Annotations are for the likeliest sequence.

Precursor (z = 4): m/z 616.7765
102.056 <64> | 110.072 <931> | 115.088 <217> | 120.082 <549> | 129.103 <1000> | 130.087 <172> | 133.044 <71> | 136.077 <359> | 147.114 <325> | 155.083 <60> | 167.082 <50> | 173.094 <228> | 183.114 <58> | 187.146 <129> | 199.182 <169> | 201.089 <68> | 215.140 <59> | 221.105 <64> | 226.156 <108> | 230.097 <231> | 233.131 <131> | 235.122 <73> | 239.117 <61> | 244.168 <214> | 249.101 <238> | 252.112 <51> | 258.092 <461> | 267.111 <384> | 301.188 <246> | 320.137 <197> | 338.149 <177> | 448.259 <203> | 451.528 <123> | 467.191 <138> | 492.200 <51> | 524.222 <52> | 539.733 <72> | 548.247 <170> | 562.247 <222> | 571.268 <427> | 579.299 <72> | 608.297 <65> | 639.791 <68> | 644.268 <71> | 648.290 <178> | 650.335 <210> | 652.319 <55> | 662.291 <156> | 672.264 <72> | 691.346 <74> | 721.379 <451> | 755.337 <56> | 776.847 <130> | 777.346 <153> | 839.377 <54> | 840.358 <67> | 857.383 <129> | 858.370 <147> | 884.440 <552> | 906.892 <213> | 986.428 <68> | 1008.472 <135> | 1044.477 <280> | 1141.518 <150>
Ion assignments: 102.056 = E immonium, 110.072 = H immonium, 120.082 = F immonium, 129.103 = y1-H2O, 130.087 = y1-NH3, 133.044 = C(cam) immonium, 136.077 = Y immonium, 147.114 = y1, 155.083 = internal GP, 173.094 = a2, 201.089 = b2, 226.156 = y2-H2O, 230.097 = internal PC(+57.02)-CO, 235.122 = internal HP, 239.117 = internal EH-CO, 244.168 = y2, 249.101 = internal EH-H2O, 252.112 = internal NH, 258.092 = internal PC(+57.02), 267.111 = internal EH, 301.188 = y3, 320.137 = b3-H2O, 338.149 = b3, 448.259 = y4, 467.191 = b4, 524.222 = b5, 571.268 = y10++, 579.299 = y5, 639.791 = y11++, 650.335 = y6, 652.319 = b6, 662.291 = b11++, 672.264 = internal PYC(+57.02)NH, 721.379 = y7, 755.337 = y19+++, 776.847 = y13++, 777.346 = y13++ M+1, 858.370 = y14++, 884.440 = y8, 906.892 = y15++, 1044.477 = y9, 1141.518 = y10
Best hit: AEHEGKPYC(+57.02)NHPC(+57.02)YAAMFGPK (0.99)
Mods: carbamidomethylation on C9 and carbamidomethylation on C13
Formula: C108H154N30O31S3
Matched intensity: 81%
Taxon: Homo sapiens
Neutral mass: 2463.077 Da
Order not fixed by the main ion series: A1-E2, C9-N10

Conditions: Species of origin: Homo sapiens. Sample details: material: cell line. MS/MS fragmentation: HCD.